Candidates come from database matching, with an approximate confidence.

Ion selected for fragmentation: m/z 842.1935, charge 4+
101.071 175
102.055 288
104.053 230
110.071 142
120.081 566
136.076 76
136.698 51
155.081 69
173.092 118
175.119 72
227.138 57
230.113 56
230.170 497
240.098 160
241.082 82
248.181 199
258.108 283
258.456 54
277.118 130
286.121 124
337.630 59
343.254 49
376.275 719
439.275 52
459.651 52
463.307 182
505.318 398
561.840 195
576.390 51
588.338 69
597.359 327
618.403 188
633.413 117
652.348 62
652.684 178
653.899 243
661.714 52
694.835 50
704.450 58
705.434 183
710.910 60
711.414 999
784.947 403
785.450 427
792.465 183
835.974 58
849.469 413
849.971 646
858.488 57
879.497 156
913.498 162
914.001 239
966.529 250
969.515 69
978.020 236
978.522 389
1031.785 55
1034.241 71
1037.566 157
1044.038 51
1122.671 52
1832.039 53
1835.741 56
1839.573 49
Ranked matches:
1. [+229.1629]-K[+229.1629]LC[+57.0215]YVALDFEQEMATAASSSSLEK[+229.1629]	99%
Modifications: a TMT 6/10/11-plex tag on the N-terminus, a TMT 6/10/11-plex tag on K1, carbamidomethylation on C3 and a TMT 6/10/11-plex tag on K24 | Monoisotopic mass: 3364.7503 Da | Intensity explained: 81% | Cleavages seen: 16 of 23 | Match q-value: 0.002 | Measured neutral mass: 3364.745 Da | Order not shown by the fragments: K1-V5, M13-A16
Assigned peaks: Q immonium = 101.07; E immonium = 102.06; M immonium = 104.05; F immonium = 120.08; Y immonium = 136.08; int. AT-H2O = 155.08; int. AT = 173.09; int. AAS = 230.11; cleaved tag = 230.17; int. EQ-H2O = 240.10; int. EQ = 258.11; int. FE = 277.12; y1 = 376.28; y2 = 505.32; b5++ = 561.84; b6++ = 597.36; y3 = 618.40; b7++ = 653.90; y4 = 705.43; b8++ = 711.41; b9++ = 784.95; b9++ iso1 = 785.45; y5 = 792.47; b10++ = 849.47; b10++ iso1 = 849.97; y6 = 879.50; b11++ = 913.50; b11++ iso1 = 914.00; y7 = 966.53; b12-NH3++ = 969.52; b12++ = 978.02; b12++ iso1 = 978.52; y8 = 1037.57; b5 = 1122.67

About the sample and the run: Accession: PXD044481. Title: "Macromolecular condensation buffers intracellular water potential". Source organism: Mus musculus. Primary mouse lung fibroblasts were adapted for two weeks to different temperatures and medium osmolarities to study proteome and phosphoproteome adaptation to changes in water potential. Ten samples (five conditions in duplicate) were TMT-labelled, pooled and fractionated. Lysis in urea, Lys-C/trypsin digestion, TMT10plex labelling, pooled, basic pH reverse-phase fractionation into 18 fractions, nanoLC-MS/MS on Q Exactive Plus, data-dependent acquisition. Recorded for this sample: material: primary lung fibroblasts; tmt channels: control, hypoosmotic, hyperosmotic, low temperature, high temperature (duplicates) mixed in one run. The digest was prepared with trypsin. Precursor fragmentation: HCD.